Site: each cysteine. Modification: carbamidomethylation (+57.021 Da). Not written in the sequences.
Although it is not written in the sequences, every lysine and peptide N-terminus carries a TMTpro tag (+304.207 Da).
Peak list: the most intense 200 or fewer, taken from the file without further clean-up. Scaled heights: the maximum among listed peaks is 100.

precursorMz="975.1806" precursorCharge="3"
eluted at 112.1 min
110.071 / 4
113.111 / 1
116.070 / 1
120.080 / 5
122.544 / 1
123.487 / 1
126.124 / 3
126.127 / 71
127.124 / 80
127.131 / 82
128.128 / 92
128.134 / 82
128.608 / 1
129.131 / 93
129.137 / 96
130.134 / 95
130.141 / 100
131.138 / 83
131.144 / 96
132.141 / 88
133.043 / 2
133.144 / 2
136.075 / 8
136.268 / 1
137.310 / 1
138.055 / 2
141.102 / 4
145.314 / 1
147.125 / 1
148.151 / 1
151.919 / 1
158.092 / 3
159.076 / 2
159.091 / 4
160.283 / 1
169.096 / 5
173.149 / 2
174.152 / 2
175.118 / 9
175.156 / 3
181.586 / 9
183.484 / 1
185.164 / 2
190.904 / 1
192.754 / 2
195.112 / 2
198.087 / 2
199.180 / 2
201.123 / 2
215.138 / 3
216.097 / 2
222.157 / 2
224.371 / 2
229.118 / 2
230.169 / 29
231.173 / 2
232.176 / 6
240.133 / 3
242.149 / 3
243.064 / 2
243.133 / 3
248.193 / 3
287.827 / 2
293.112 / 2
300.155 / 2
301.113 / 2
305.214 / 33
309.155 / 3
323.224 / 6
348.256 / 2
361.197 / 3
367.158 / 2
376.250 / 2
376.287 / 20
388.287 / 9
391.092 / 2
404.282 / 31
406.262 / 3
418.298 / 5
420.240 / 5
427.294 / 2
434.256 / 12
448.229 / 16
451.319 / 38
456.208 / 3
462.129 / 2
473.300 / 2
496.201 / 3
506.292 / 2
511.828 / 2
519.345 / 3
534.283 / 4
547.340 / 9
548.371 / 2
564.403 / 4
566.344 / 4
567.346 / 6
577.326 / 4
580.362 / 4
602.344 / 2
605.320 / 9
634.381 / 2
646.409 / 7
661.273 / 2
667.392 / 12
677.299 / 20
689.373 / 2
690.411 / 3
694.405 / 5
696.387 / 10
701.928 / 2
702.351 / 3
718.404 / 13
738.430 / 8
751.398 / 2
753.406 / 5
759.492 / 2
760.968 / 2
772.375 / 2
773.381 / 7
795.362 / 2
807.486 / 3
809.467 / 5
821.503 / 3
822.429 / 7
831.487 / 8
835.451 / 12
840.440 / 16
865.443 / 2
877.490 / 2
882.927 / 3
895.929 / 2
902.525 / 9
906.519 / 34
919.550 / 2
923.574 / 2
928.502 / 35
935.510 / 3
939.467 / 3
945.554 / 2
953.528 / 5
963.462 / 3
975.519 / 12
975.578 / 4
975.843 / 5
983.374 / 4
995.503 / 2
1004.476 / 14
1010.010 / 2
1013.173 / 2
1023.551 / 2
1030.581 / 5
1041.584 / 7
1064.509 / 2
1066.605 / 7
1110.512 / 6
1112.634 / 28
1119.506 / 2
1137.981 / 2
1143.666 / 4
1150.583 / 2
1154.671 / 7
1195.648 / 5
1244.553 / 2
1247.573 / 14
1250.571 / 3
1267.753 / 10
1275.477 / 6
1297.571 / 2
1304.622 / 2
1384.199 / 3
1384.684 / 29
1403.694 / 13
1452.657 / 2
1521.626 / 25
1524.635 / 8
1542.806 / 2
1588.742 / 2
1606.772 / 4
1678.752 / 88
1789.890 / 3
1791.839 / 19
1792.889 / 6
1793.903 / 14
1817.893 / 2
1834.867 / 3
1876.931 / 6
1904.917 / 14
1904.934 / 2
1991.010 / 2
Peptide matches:
#1 VYEGSILEADCDILIPAASEK plus a sodium ion in place of a proton (+21.982 Da), site not determined - 90%
Protein: Glutamate dehydrogenase 1, mitochondrial (Glud1, P26443)
Location: 366-386
Organism: Mus musculus
Peak annotations:
126.124,tag reporter
126.127,tag reporter
127.124,tag reporter
127.131,tag reporter
128.128,tag reporter
128.134,tag reporter
129.131,tag reporter
129.137,tag reporter
130.134,tag reporter
130.141,tag reporter
131.138,tag reporter
131.144,tag reporter
132.141,tag reporter
133.043,imm(C(cam))
133.144,tag reporter
136.075,imm(Y)
240.133,int. PAA
305.214,tag ion
376.287,a1
404.282,b1
451.319,y1
456.208,int. PAASE
567.346,b2
580.362,y2
667.392,y3
696.387,b3
738.430,y4
753.406,b4
809.467,y5
822.429,b5-H2O
840.440,b5
906.519,y6
935.510,b6-H2O
953.528,b6
1066.605,b7
1195.648,b8
1403.694,b10
1678.752,b12
1791.839,b13
1876.931,a14
1904.917,b14

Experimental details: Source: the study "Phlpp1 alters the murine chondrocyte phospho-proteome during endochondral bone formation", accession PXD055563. This one is from Mus musculus. Experimental condition: material: chondrocytes; extract: total protein (unenriched); fraction: 10. Enzyme: trypsin. Analysis was carried out on Orbitrap Fusion Lumos.